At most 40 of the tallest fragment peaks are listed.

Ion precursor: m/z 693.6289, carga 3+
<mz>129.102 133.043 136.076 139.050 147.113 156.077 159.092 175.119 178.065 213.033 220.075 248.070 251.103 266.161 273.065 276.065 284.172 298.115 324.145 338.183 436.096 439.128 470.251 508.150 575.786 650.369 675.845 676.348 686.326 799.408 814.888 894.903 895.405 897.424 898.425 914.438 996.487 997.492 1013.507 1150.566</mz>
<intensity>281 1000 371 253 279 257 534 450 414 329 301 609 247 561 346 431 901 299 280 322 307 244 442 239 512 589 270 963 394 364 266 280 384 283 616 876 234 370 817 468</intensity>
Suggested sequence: [+43.0058]-SC[+57.0215]C[+57.0215]DYSLHVDISEWHK
Estimated confidence: firm, 99%
Chemical formula: C88H127N25O30S2
Theoretical neutral mass: 2077.8622 Da
Precursor mass error: +1.3 ppm
Bond coverage: 11 of 15
Protein: Dihydropyrimidinase-related protein 2 (DPYSL2, Q16555)
Protein's organism: Homo sapiens
Order not shown by the fragments: S1-C2, D4-Y5, S6-L7, S12-E13
Assigned peaks:
129.102 → y1-H2O+
133.043 → C(cam) immonium
136.076 → Y immonium
147.113 → y1+
159.092 → W immonium
248.070 → int(C[+57.0215]D-CO)
251.103 → int(YS)
266.161 → y2-H2O+
273.065 → b2-H2O+
276.065 → int(C[+57.0215]D)
284.172 → y2+
324.145 → int(WH)
338.183 → int(SLH)
436.096 → int(C[+57.0215]C[+57.0215]D)
439.128 → int(C[+57.0215]DY)
470.251 → y3+
575.786 → y9++
675.845 → y11++
686.326 → y5+
799.408 → y6+
814.888 → y13++
894.903 → y14++
895.405 → y14++ 13C
914.438 → y7+
996.487 → y8-NH3+
1013.507 → y8+
1150.566 → y9+

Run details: The sample was sourced from Homo sapiens. Experimental condition: clinical group: histologically normal; time: adult; material: monocytes; extract: basic reversed-phase peptide fractionation; method: basic reversed-phase fractionation, LTQ Orbitrap Elite; fraction: 10. Proteolysis: trypsin. Frag. method: HCD.